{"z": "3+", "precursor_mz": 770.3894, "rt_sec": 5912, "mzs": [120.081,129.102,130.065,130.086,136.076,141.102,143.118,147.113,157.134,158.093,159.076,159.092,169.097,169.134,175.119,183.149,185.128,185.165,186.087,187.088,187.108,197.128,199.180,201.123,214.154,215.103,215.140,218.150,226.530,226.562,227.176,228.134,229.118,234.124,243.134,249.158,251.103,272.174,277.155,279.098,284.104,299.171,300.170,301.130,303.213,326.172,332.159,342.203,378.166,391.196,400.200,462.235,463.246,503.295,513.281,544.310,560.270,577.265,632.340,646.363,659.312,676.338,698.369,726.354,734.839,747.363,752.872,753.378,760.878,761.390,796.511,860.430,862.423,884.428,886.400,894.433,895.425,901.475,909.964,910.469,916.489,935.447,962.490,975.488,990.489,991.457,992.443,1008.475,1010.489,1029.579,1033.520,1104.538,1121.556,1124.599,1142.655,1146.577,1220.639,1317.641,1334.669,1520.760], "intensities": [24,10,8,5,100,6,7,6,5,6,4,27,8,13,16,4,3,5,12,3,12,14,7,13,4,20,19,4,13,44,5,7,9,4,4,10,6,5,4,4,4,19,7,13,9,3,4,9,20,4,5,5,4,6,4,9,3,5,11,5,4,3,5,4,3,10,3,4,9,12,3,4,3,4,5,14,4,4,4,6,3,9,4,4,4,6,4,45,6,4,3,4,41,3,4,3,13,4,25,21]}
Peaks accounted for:
175.119  y1
303.213  y2
503.295  y4
632.340  y5
747.363  y6
894.433  y7
1008.475  y8
1121.556  y9
1220.639  y10
1334.669  y11
1520.760  y12
760.878  y12^2
909.964  y15^2
215.103  b2
378.166  b3
676.338  b6
975.488  b8
158.093  y1-NH3
991.457  y8-NH3
1104.538  y9-NH3
1317.641  y11-NH3
659.312  b6-NH3
187.108  a2
157.134  internal-AI-CO
185.128  internal-AI
186.087  internal-NA
228.134  internal-LN
249.158  internal-YL-CO
251.103  internal-DY-CO
272.174  internal-IW-CO
277.155  internal-YL
279.098  internal-DY
299.171  internal-LNA
300.170  internal-IW
301.130  internal-WN
391.196  internal-YLN
400.200  internal-WNV
462.235  internal-YLNA
513.281  internal-IWNV
120.081  imm. F
136.076  imm. Y
159.092  imm. W
910.469  y15^2 iso1
Candidate peptides:
1. VDYLNAIWNVINFDEAEKR (prob. 99%)
Calculated mass: 2308.1488 Da
Precursor mass error: -1.0 ppm
Share of listed intensity explained: 61%
Cleavages seen: 15 of 18
Neutral mass: 2308.146 Da
Residues whose order the peaks leave open: V1-D2, N5-A6, A16-E17

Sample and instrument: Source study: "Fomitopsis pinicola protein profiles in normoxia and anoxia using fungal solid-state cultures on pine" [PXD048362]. Taxonomy: Fomitopsis pinicola. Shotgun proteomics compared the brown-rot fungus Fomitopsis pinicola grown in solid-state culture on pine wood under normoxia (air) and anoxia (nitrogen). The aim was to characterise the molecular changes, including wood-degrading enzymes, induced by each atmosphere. The sample was digested using trypsin. Instrument for these spectra: Orbitrap Exploris 480.